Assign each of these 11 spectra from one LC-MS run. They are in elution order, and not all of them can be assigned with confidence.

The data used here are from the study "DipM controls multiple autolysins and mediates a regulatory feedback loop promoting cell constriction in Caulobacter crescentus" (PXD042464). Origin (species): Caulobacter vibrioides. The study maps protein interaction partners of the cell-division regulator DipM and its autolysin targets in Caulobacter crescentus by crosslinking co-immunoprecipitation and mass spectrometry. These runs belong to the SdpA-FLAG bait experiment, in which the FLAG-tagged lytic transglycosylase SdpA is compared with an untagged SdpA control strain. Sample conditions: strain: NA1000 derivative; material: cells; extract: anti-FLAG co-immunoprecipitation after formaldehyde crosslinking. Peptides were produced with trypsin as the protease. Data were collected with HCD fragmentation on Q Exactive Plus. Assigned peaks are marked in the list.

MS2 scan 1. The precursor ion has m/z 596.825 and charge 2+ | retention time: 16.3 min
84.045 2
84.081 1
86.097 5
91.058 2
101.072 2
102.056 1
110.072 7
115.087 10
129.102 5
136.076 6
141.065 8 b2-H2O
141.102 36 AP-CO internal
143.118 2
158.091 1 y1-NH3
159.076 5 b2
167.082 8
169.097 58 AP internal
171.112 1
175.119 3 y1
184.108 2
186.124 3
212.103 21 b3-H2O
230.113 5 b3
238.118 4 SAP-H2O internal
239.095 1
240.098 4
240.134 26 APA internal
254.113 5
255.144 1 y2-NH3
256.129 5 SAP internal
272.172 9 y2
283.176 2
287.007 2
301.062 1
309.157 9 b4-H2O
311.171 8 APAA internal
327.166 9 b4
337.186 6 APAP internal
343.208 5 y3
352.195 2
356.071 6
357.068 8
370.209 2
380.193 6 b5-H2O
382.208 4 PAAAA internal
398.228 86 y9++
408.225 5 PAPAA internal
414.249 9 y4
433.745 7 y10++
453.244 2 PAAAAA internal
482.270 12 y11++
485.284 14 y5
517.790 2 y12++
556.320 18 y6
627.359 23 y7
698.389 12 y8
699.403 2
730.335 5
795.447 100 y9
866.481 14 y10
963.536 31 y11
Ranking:
* ASAPAPAAAAAAPR 99%
Modified residues: none; Bonds covered: 12 of 13; Species: Caulobacter vibrioides

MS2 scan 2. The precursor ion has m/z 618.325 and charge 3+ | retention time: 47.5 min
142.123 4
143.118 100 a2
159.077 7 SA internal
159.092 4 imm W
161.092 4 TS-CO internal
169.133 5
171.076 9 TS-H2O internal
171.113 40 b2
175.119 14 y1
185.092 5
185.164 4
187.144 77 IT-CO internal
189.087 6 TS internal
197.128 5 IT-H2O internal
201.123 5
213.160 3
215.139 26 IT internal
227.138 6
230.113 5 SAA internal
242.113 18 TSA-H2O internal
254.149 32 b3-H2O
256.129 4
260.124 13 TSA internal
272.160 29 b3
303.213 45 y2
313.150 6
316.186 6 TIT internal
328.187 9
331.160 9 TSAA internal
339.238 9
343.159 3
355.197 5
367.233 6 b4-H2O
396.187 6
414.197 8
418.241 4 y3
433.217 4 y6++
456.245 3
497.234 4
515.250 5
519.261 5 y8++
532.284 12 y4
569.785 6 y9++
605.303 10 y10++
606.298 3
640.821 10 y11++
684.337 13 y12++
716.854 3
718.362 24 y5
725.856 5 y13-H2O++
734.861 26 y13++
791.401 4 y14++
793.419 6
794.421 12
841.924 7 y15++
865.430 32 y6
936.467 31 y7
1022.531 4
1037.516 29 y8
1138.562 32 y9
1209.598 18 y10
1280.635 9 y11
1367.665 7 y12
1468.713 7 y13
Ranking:
* GITITSAATTAFWNDKR 99%
Modified residues: none; Bonds covered: 15 of 16; Species: Caulobacter vibrioides

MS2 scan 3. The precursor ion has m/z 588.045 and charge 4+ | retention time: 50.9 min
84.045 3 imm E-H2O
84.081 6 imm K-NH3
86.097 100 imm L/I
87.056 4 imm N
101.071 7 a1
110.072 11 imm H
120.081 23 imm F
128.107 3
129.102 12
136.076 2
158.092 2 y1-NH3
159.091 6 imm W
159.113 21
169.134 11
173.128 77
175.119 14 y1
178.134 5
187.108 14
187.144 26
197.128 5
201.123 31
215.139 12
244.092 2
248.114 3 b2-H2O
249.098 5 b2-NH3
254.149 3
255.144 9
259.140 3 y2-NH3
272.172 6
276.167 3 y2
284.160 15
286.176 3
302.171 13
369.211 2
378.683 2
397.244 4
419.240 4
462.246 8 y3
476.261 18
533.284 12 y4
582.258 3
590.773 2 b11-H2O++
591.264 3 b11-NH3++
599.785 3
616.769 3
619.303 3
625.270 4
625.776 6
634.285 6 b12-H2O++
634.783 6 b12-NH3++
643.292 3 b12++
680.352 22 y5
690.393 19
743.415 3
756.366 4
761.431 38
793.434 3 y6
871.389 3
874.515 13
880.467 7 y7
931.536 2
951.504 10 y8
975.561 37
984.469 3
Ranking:
* QHQKGESTSTNSIASIFAWTR 99%
Modified residues: none; Bonds covered: 9 of 20; Species: Caulobacter vibrioides
Further peaks fit a co-eluting peptide: TVTIATLGFPR (2+), giving 201.12 is b2, 272.17 is y2, 302.17 is b3, 419.24 is y3, 476.26 is y4, 690.39 is y6, 761.43 is y7, 874.52 is y8, 975.56 is y9

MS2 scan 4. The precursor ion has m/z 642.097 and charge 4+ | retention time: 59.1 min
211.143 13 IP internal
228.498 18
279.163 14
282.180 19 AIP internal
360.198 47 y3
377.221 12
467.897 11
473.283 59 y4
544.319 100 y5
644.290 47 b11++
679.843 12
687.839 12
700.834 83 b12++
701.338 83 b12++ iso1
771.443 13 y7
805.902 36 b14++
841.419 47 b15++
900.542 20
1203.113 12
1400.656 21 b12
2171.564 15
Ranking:
* IGEWHEPETHAIPLAIQVALGQR 90%
Modified residues: none; Bonds covered: 8 of 22; Species: Caulobacter vibrioides

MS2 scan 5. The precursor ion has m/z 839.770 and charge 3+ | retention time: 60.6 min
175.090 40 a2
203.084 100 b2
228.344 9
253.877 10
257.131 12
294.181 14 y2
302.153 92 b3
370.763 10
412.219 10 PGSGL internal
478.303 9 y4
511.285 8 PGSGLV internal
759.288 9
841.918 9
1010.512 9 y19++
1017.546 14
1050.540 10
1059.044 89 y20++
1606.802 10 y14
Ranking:
* AMVVPGSGLVKEQAEEEGLDAIFK 90%
Modified residues: none; Bonds covered: 7 of 23; Species: Caulobacter vibrioides

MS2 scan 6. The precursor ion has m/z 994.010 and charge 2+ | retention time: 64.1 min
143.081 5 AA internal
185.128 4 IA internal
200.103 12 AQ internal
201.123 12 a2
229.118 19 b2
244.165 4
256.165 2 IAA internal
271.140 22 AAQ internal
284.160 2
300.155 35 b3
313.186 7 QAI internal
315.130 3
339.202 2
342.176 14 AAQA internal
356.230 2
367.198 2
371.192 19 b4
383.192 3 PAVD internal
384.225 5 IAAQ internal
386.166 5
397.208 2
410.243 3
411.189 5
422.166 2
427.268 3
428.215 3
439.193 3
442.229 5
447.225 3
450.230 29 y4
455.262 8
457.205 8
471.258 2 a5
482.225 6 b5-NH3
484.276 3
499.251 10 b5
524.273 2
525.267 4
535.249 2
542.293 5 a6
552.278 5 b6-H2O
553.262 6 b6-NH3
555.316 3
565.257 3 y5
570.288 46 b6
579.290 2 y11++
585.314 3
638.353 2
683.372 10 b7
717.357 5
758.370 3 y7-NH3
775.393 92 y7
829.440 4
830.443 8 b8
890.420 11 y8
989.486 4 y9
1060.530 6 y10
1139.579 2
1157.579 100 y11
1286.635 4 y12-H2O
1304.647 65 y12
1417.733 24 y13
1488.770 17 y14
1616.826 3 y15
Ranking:
* DIAAQAIFPAVDPLDSTSR 99%
Modified residues: none; Bonds covered: 13 of 18; Species: Caulobacter vibrioides

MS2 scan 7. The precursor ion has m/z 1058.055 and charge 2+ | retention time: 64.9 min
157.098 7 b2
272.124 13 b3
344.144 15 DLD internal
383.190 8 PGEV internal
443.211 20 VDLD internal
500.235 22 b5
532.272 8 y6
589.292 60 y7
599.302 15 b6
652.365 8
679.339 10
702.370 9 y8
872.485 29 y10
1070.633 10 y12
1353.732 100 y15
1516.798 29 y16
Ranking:
* GVDLDVYPGEVVGLIGPSGSGK 90%
Modified residues: none; Bonds covered: 10 of 21; Species: Caulobacter vibrioides

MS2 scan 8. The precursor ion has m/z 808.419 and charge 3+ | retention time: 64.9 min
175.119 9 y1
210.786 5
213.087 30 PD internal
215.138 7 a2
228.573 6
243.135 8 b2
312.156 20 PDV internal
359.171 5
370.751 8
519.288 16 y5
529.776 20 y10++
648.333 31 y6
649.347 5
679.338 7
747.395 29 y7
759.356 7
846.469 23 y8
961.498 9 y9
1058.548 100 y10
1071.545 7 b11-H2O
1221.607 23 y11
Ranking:
* IEGATFLAQGTLYPDVVESVSAR 90%
Modified residues: none; Bonds covered: 9 of 22; Species: Caulobacter vibrioides

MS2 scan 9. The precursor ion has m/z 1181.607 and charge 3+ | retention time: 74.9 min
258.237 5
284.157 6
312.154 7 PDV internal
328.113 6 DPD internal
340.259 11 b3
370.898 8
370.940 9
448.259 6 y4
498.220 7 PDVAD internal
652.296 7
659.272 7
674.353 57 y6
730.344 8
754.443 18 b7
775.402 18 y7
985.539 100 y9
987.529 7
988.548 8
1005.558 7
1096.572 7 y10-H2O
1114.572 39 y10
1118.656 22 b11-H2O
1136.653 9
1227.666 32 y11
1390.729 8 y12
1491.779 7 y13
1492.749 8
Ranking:
* IILVNSNPATIMTDPDVADATYIEPITPEMVAK 90%
Modified residues: none; Bonds covered: 10 of 32; Species: Caulobacter vibrioides

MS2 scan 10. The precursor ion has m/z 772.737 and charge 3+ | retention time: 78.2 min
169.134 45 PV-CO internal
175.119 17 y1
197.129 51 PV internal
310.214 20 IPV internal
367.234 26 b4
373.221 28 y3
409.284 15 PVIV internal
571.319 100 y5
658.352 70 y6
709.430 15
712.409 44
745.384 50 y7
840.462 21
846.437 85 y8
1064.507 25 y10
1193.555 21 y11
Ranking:
* GIPVIVATQMLESMTSSPTPTR 90%
Modified residues: none; Bonds covered: 9 of 21; Species: Caulobacter vibrioides

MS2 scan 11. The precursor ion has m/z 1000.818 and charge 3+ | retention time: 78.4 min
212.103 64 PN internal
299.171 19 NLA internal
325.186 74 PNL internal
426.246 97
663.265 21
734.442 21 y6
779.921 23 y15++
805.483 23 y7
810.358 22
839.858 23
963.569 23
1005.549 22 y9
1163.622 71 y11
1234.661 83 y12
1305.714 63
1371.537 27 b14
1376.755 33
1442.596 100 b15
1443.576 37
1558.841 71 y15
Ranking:
* DAGHNTNVGDEGGFAPNLASAEAALDFIVK 60%
* another sequence or form 40%